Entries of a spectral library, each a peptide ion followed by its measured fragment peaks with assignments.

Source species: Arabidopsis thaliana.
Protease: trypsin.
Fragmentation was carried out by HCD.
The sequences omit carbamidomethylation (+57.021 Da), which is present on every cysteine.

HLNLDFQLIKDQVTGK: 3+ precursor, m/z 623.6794
pico m/z 110.072, int. 100 immonium H
pico m/z 120.081, int. 70 immonium F
pico m/z 593.304, int. 69 b5+
pico m/z 251.150, int. 65 b2+
pico m/z 129.102, int. 65 y1-H2O+
pico m/z 223.155, int. 59 a2+
pico m/z 204.134, int. 41 y2+
pico m/z 305.182, int. 37 y3+
pico m/z 159.113, int. 34
pico m/z 775.429, int. 33 y7+
pico m/z 228.134, int. 33 internal LN
pico m/z 347.182, int. 28 b3-H2O+
pico m/z 239.095, int. 28
pico m/z 647.335, int. 27 y6+
pico m/z 868.426, int. 25 b7+
pico m/z 740.374, int. 24 b6+
pico m/z 178.134, int. 23
pico m/z 130.087, int. 22 y1-NH3+
pico m/z 244.094, int. 21 internal DQ
pico m/z 200.140, int. 20 internal LN-CO
pico m/z 147.113, int. 20 y1+
pico m/z 186.124, int. 18 y2-H2O+
pico m/z 888.518, int. 17 y8+
pico m/z 478.275, int. 17 b4+
pico m/z 276.135, int. 17 internal FQ
pico m/z 183.149, int. 17
pico m/z 343.162, int. 15 internal NLD
pico m/z 136.076, int. 15
pico m/z 225.043, int. 14
pico m/z 981.511, int. 13 b8+
pico m/z 217.082, int. 12
pico m/z 187.108, int. 12 y2-NH3+
pico m/z 1094.604, int. 12 b9+
pico m/z 183.113, int. 11
pico m/z 221.085, int. 11
pico m/z 1001.603, int. 11 y9+
pico m/z 165.103, int. 6
pico m/z 532.310, int. 6 y5+
pico m/z 295.104, int. 6
pico m/z 471.254, int. 5 internal KDQV
How sure: very strong

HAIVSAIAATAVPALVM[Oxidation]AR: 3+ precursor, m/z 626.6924
pico m/z 709.435, int. 100 y7-CH4SO+
pico m/z 692.407, int. 57 b7+
pico m/z 579.324, int. 50 b6+
pico m/z 773.433, int. 44 y7+
pico m/z 382.226, int. 43 b8++
pico m/z 226.119, int. 37
pico m/z 346.708, int. 34 b7++
pico m/z 459.264, int. 30 b10-H2O++
pico m/z 763.445, int. 16 b8+
pico m/z 209.104, int. 15 b2+
pico m/z 169.097, int. 15 internal PA
pico m/z 561.315, int. 14 b6-H2O+
pico m/z 387.219, int. 14 y7++
pico m/z 155.081, int. 12 internal AT-H2O
pico m/z 282.182, int. 11 internal PAL
pico m/z 808.508, int. 11 y8-CH4SO+
pico m/z 605.345, int. 10 y5+
pico m/z 612.385, int. 10 y6-CH4SO+
pico m/z 676.379, int. 9 y6+
pico m/z 541.348, int. 9 y5-CH4SO+
pico m/z 141.102, int. 9 internal PA-CO
pico m/z 480.785, int. 9
pico m/z 322.188, int. 8 b3+
pico m/z 175.119, int. 8 y1+
pico m/z 917.522, int. 7 b10-H2O+
pico m/z 110.072, int. 7 immonium H
pico m/z 421.256, int. 7 b4+
pico m/z 159.113, int. 7
pico m/z 417.745, int. 7 b9++
pico m/z 304.177, int. 6 b3-H2O+
pico m/z 492.255, int. 6 y4+
pico m/z 173.092, int. 6 internal AT
pico m/z 494.783, int. 5 b11-H2O++
pico m/z 246.157, int. 5 y2+
pico m/z 381.250, int. 5 internal VPAL
pico m/z 490.277, int. 5 b5-H2O+
pico m/z 120.081, int. 5
pico m/z 508.290, int. 5 b5+
pico m/z 879.538, int. 5 y9-CH4SO+
pico m/z 281.161, int. 4 b6-H2O++
How sure: very strong

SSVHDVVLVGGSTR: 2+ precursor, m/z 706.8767
pico m/z 110.072, int. 100 immonium H
pico m/z 1002.560, int. 93 y10+
pico m/z 788.459, int. 77 y8+
pico m/z 253.093, int. 65 internal HD
pico m/z 887.528, int. 63 y9+
pico m/z 689.391, int. 57 y7+
pico m/z 526.225, int. 50 b5+
pico m/z 477.241, int. 40 y5+
pico m/z 576.312, int. 38 y6+
pico m/z 352.163, int. 31 internal VHD
pico m/z 175.119, int. 28 y1+
pico m/z 625.294, int. 24 b6+
pico m/z 570.314, int. 22 y11++
pico m/z 411.199, int. 20 b4+
pico m/z 1139.621, int. 19 y11+
pico m/z 129.102, int. 18
pico m/z 334.151, int. 17
pico m/z 579.350, int. 8
pico m/z 724.369, int. 8 b7+
pico m/z 136.076, int. 8
pico m/z 383.205, int. 8 a4+
pico m/z 607.278, int. 8 b6-H2O+
pico m/z 147.113, int. 7
pico m/z 239.114, int. 7
pico m/z 508.212, int. 7 b5-H2O+
pico m/z 158.092, int. 6 y1-NH3+
pico m/z 120.081, int. 6
pico m/z 237.134, int. 6 internal VH
pico m/z 597.297, int. 6 a6+
pico m/z 442.207, int. 6
pico m/z 377.147, int. 6
pico m/z 460.215, int. 6 y5-NH3+
pico m/z 389.119, int. 5
pico m/z 439.199, int. 5
pico m/z 272.173, int. 5
pico m/z 564.314, int. 5
pico m/z 130.086, int. 5
pico m/z 767.045, int. 5
pico m/z 673.854, int. 5
pico m/z 642.332, int. 5
How sure: very strong